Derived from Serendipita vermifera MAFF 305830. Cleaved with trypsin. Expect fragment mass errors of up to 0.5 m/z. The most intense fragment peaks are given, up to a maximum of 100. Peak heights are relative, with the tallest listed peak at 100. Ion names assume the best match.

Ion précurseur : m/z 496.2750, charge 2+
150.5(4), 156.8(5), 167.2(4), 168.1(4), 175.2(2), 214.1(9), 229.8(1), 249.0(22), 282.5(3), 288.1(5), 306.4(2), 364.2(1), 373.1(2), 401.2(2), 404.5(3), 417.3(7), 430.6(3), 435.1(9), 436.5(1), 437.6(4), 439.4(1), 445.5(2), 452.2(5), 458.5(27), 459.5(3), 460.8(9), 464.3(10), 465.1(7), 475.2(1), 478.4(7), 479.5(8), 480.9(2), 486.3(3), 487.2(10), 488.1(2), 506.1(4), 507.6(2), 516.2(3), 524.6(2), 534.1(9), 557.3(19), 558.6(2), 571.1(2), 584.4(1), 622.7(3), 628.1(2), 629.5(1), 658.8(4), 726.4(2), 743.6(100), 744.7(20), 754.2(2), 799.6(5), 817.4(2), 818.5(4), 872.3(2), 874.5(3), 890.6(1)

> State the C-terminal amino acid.
The residue is arginine (R).

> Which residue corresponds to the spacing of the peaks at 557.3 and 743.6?
The spacing comes out at 186.3. That corresponds to tryptophan (W), residue mass 186.1.

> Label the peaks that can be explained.
y1 +R at 175.2, y2 +I at 288.1, y3 +L at 401.2, y4 +G at 458.5, y5 +V at 557.3, y6 +W at 743.6, b2 +TM(+15.99) at 249.0, b3 +W at 435.1, b4 +V at 534.1, b4-H2O at 516.2, p-H2O^2+ at 487.2, y4 isotope at 459.5, y6 isotope at 744.7

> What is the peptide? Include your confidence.
TM(+15.99)WVGLIR (very high)

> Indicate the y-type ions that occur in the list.
y1, y2, y3, y4, y5 and y6.

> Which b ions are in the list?
b2, b3 and b4.

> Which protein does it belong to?
Uncharacterized protein (M408DRAFT_308414, A0A0C2WQJ8), residues 468 to 475.

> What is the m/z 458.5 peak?
That peak, m/z 458.5, is y4: the last 4 residues (GLIR), charge 1+.